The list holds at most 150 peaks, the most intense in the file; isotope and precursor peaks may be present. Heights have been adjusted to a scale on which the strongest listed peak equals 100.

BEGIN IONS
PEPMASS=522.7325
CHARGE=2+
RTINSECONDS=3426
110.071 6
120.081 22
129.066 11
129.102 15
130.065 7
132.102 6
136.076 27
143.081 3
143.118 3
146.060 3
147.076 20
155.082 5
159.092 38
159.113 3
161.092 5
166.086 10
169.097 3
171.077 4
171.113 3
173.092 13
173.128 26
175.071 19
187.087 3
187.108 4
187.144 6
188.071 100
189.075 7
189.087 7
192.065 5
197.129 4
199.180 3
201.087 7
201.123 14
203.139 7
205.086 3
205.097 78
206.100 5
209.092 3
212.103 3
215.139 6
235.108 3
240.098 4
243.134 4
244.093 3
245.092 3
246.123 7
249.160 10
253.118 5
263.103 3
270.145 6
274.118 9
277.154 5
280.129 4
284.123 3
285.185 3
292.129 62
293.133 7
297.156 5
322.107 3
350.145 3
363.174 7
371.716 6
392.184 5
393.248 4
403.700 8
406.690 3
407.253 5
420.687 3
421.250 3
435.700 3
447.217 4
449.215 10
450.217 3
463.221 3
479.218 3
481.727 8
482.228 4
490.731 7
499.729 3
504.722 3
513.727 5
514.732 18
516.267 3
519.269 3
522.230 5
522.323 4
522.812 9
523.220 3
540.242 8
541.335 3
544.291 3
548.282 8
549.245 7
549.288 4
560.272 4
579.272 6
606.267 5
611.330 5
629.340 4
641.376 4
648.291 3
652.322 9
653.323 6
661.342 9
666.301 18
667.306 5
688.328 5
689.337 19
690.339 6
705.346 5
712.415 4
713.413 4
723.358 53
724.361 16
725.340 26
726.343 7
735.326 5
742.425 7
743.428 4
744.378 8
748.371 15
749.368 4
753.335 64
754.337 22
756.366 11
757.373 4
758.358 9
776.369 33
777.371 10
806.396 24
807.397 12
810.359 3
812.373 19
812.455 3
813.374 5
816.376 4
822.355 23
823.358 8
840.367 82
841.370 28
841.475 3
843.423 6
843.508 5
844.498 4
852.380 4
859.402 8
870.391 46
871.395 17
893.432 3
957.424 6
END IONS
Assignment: SSM[Oxidation]ARGFSW
Confidence in the match: 99%
Alternative assignments: -
Modified residues: oxidation on M3
Chemical formula: C45H65N13O14S
Monoisotopic mass: 1043.4495 Da
Precursor error: +0.9 ppm
Share of listed intensity explained: 55%
Cleavages seen: 8 of 8
Protein: Amine oxidase [copper-containing] 3 (AOC3, Q16853)
Stretches of unproven order: none
Explained peaks:
840.367 → b8
205.097 → y1
753.335 → b7
292.129 → y2
723.358 → y6
870.391 → y7
159.092 → imm W
776.369 → b8-CH4SO
841.370 → b8 isotope
725.340 → a7
806.396 → y7-CH4SO
822.355 → b8-H2O
754.337 → b7 isotope
120.081 → imm F
147.076 → a2
175.071 → b2
689.337 → b7-CH4SO
812.373 → a8
871.395 → y7 isotope
724.361 → y6 isotope
807.397 → y7-CH4SO isotope
777.371 → b8-CH4SO isotope
652.322 → y5
274.118 → y2-H2O
403.700 → y7-CH4SO 2+
823.358 → b8-H2O isotope
490.731 → prec-CH4SO 2+
726.343 → a7 isotope
293.133 → y2 isotope
549.245 → b5
653.323 → y5 isotope
957.424 → y8
690.339 → b7-CH4SO isotope
735.326 → b7-H2O
606.267 → b6
513.727 → prec-H2O 2+
813.374 → a8 isotope
705.346 → y6-H2O
206.100 → y1 isotope
852.380 → y7-H2O
447.217 → y8-CH4SO 2+
435.700 → y7 2+
479.218 → y8 2+
187.087 → y1-H2O
420.687 → b8 2+
322.107 → b3
893.432 → y8-CH4SO
235.108 → internal FS

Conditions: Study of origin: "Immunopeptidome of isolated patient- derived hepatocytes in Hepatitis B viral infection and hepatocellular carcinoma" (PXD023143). Sample organism: Homo sapiens. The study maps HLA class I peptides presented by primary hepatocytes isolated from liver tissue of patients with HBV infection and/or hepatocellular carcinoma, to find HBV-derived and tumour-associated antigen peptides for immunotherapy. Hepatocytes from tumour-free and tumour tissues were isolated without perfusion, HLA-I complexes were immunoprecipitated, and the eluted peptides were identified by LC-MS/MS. The sample: extract: HLA-I bound peptides (immunoprecipitation). No digest: the peptides were measured without adding a protease. Fragmentation: HCD; instrument: Orbitrap Fusion Lumos.